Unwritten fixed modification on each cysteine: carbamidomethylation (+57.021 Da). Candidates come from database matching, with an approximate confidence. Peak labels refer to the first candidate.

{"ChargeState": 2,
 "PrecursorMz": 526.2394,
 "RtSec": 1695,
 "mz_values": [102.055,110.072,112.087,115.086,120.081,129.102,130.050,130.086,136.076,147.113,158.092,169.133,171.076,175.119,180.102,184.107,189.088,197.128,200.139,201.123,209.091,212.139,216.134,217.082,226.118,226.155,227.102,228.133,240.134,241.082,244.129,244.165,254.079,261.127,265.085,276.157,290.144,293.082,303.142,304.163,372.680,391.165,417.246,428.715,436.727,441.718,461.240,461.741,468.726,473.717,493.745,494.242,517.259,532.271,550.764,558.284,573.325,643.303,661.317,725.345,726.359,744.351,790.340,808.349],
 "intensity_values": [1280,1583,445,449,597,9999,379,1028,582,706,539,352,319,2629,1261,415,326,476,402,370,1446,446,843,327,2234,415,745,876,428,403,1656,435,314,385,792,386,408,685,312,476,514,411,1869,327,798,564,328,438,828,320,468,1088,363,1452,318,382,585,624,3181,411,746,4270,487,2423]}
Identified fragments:
102.055  E immonium
112.087  R-NH3 immonium
158.092  y1-NH3
175.119  y1
216.134  a2
226.118  b2-H2O
227.102  b2-NH3
244.129  b2
304.163  y2
391.165  b3
417.246  y3
436.727  y7-CH4SO++
468.726  y7++
494.242  p-CH4SO++
532.271  y4
643.303  y5-H2O
661.317  y5
744.351  y6-CH4SO
790.340  y6-H2O
808.349  y6
Putative IDs:
1. DKM[Oxidation]EDIER [99%]
PTMs: oxidation on M3
Precursor mass error: -0.9 ppm
Share of listed intensity explained: 46%
Cleavages seen: 7 of 7
Source protein: Structural maintenance of chromosomes protein 3 (SMC3, Q9UQE7)
Position in protein: 265-272
Taxon: Homo sapiens
Measured neutral mass: 1050.464 Da

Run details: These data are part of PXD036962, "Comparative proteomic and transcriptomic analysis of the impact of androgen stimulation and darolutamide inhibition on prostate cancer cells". The sample was prepared from Homo sapiens. The sample: strain: VCaP; material: prostate cancer cell line. The protease here was trypsin. MS/MS on Q Exactive Plus, fragmentation by HCD.